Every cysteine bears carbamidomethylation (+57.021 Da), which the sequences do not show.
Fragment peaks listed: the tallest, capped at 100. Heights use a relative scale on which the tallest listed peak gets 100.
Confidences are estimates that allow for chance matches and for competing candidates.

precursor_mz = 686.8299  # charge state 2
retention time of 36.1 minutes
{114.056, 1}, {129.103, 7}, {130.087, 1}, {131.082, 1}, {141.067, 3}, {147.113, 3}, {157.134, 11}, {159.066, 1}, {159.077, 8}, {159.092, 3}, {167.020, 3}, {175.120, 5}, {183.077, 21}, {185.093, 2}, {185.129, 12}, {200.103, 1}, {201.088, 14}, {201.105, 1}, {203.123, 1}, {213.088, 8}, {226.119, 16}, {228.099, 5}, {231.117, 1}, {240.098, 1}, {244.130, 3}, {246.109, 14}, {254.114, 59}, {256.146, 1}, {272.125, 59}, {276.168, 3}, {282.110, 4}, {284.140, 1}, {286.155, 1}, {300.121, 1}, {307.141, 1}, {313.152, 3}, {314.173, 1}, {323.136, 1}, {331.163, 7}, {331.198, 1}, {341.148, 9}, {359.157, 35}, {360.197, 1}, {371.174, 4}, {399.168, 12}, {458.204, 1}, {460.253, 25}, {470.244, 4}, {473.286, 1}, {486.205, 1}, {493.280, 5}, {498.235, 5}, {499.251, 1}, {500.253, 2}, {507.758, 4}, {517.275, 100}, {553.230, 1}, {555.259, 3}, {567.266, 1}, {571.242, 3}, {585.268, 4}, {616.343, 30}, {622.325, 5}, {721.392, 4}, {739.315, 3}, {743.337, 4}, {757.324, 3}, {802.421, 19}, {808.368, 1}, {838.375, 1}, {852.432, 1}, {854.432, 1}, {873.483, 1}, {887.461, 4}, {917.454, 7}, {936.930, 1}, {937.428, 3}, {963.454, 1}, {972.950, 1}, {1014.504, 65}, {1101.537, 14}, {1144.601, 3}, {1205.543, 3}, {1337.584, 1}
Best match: (+42.01)-ASASPDWVGPSTR
Confidence in the match: 99%
PTMs: acetylation on the N-terminus | Molecular formula: C59H89N17O21 | Precursor mass error: +2.4 ppm | Share of listed intensity explained: 81% | Protein: Disabled homolog 2-interacting protein (DAB2IP, Q5VWQ8) | Residues: 954-966 | Organism: Homo sapiens | Neutral mass: 1371.645 Da
Fragment assignments: 175.120 -> y1 | 276.168 -> y2 | 460.253 -> y4 | 517.275 -> y5 | 616.343 -> y6 | 802.421 -> y7 | 917.454 -> y8 | 1014.504 -> y9 | 507.758 -> y9 2+ | 1101.537 -> y10 | 114.056 -> b1 | 201.088 -> b2 | 272.125 -> b3 | 359.157 -> b4 | 571.242 -> b6 | 757.324 -> b7 | 500.253 -> y5-NH3 | 183.077 -> b2-H2O | 254.114 -> b3-H2O | 341.148 -> b4-H2O | 553.230 -> b6-H2O | 838.375 -> b8-H2O | 244.130 -> a3 | 331.163 -> a4 | 131.082 -> internal SA-CO | 141.067 -> internal SA-H2O | 159.077 -> internal SA | 185.093 -> internal SP | 213.088 -> internal PD | 228.099 -> internal SAS-H2O | 246.109 -> internal SAS | 282.110 -> internal SPD-H2O | 286.155 -> internal WV | 300.121 -> internal SPD | 399.168 -> internal PDW | 458.204 -> internal DWVG | 498.235 -> internal PDWV | 555.259 -> internal PDWVG | 159.092 -> Imm-W

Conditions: The sample was obtained from Homo sapiens. Which fragmentation method? HCD.